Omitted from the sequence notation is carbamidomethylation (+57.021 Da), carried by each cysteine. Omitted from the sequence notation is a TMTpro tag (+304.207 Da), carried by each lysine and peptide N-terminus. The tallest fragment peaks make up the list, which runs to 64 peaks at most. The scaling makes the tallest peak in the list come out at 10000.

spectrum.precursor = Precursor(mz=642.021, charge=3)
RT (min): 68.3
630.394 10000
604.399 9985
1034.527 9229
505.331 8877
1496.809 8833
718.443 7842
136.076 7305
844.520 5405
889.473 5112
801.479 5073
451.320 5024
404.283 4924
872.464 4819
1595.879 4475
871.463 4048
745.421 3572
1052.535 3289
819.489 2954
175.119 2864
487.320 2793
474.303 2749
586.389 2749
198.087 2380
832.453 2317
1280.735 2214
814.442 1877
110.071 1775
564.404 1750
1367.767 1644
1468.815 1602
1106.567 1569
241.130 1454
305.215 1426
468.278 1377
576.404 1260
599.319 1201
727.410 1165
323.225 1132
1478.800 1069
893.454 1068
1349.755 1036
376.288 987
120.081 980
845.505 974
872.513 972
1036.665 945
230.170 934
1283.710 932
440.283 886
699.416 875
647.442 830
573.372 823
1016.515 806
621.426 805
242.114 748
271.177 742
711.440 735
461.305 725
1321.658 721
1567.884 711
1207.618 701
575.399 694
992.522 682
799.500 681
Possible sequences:
1. VTVNTAYGSN[-17.0265]GVSVLR (more likely than not)
Measured neutral mass: 1923.041 Da
Peak identities:
  136.08 immonium Y
  175.12 y1
  271.18 y2-NH3
  305.22 cleaved tag
  376.29 a1
  404.28 b1
  474.30 y4
  487.32 b2-H2O
  505.33 b2
  573.37 y5
  576.40 a3
  586.39 b3-H2O
  604.40 b3
  630.39 y6
  718.44 b4
  727.41 y7
  801.48 b5-H2O
  814.44 y8
  819.49 b5
  871.46 y9
  872.51 b6-H2O
  1016.52 y10-H2O
  1034.53 y10

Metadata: Source organism: Rattus norvegicus. Recorded for this sample: material: hippocampus; time: aged (70 weeks old at start); tmt mix: ethanol gavage and water gavage rats; fraction: 3. enzyme=trypsin. Instrument for these spectra: Q Exactive HF.